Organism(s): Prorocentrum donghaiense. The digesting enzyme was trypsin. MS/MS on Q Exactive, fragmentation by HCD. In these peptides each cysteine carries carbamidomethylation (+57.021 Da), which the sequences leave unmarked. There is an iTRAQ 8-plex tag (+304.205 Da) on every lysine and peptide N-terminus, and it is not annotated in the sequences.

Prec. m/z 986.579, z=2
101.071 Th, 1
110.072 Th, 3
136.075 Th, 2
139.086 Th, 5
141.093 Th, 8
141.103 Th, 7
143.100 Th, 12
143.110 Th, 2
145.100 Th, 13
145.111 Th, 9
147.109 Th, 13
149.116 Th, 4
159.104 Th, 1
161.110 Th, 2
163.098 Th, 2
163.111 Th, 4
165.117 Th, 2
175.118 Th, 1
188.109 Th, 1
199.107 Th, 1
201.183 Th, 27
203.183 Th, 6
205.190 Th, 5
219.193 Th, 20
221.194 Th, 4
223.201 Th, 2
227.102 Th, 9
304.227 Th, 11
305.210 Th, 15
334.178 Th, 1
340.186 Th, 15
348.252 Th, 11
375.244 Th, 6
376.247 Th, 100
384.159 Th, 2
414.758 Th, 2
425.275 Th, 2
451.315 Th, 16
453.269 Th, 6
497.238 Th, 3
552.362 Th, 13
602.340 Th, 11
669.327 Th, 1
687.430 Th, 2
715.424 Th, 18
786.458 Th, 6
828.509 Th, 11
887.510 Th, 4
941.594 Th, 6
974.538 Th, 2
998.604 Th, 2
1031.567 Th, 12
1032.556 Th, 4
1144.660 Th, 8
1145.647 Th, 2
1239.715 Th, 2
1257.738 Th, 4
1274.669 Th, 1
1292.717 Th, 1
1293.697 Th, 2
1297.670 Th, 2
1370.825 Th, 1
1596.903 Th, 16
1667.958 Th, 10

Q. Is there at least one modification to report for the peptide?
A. No, none to report.

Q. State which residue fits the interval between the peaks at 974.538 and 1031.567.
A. The spacing comes out at 57.029. That corresponds to glycine (G), residue mass 57.021.

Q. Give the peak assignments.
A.
136.08	imm Y
199.11	int PE-CO
227.10	int PE
305.21	cleaved tag
340.19	int PEL
348.25	a1
376.25	b1
451.32	y1
453.27	int PELL
552.36	y2
602.34	b3
687.43	a4
715.42	b4
786.46	y4
828.51	b5
887.51	y5
941.59	b6
974.54	y6
998.60	b7
1031.57	y7
1144.66	y8
1239.72	b10-H2O
1257.74	b10
1370.83	y10
1596.90	y12

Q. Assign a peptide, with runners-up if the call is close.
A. APELLLGSTAYTK (0.99)